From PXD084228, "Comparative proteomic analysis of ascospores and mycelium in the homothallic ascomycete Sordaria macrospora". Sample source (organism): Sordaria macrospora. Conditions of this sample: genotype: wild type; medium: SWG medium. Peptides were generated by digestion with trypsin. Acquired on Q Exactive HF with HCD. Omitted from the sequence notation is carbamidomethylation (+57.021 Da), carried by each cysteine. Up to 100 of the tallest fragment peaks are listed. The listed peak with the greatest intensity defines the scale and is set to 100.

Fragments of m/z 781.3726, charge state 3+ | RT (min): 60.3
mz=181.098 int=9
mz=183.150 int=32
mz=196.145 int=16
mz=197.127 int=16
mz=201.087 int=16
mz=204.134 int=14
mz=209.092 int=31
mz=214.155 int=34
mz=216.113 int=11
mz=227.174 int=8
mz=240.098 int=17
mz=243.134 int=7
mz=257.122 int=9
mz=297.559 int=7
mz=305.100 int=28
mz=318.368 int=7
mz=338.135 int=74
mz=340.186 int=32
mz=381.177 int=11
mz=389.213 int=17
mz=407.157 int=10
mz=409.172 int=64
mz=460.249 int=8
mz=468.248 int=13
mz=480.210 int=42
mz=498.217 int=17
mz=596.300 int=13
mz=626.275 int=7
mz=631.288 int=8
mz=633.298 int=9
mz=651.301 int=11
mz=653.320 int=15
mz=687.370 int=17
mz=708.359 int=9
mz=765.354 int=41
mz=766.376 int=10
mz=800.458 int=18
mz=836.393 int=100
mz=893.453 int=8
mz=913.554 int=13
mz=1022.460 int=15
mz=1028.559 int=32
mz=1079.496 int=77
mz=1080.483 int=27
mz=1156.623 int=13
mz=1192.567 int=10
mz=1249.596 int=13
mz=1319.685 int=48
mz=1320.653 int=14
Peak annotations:
y2: 204.134
y4: 389.213
y6: 651.301
y7: 765.354
y8: 836.393
y9: 1022.460
y10: 1079.496
y11: 1192.567
y12: 1249.596
b5: 498.217
b7: 708.359
b13: 1320.653
y6-H2O: 633.298
b2-H2O: 209.092
b3-H2O: 338.135
b4-H2O: 409.172
b5-H2O: 480.210
internal EA: 201.087
internal IE: 243.134
internal QQ: 257.122
internal PIE: 340.186
internal PIEQ: 468.248
internal PIEQQ: 596.300
internal PIEQQG: 653.320
Top candidate: EPEAAPIEQQGLGWANS[+27.9949]FGQGK (strong)
Mods: formylation on S17; Monoisotopic mass: 2341.0975 Da; Share of listed intensity explained: 61%; From protein: Catalase-peroxidase (katG, A0A8S8ZXI8); Species: Sordaria macrospora; Precursor neutral mass: 2341.096 Da; Order not fixed by the main ion series: E1-A5, P6-I7, E8-Q10, S17-F18, G19-Q20, G21-K22